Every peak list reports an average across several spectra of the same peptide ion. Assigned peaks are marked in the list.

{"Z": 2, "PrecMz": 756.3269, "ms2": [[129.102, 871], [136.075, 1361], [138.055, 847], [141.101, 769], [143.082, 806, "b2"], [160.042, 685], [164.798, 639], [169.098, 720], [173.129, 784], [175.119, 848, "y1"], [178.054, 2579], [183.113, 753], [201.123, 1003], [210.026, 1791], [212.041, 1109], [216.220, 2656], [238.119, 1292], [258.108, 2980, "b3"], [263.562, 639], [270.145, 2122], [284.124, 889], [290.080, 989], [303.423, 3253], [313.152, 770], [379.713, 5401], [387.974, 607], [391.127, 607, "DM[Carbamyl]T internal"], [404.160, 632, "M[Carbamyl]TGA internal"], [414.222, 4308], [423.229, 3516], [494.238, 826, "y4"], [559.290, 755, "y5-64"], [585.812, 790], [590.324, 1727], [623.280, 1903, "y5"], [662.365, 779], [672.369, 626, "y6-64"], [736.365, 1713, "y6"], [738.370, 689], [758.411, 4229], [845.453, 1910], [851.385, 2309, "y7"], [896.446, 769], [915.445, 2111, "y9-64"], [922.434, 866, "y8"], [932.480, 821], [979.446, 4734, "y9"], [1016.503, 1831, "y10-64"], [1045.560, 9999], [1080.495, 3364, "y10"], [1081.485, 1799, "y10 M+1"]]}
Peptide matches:
  AADM[Carbamyl]TGADIEAM[Oxidation]TR (confidence 99%)
Chemical formula: C58H98N18O25S2
Source protein: Large ribosomal subunit protein uL11 (rplK, P0A7J7)
Species: Escherichia coli
Order not shown by the fragments: A11-T13

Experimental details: The sample is from Escherichia coli. Fragmented by HCD.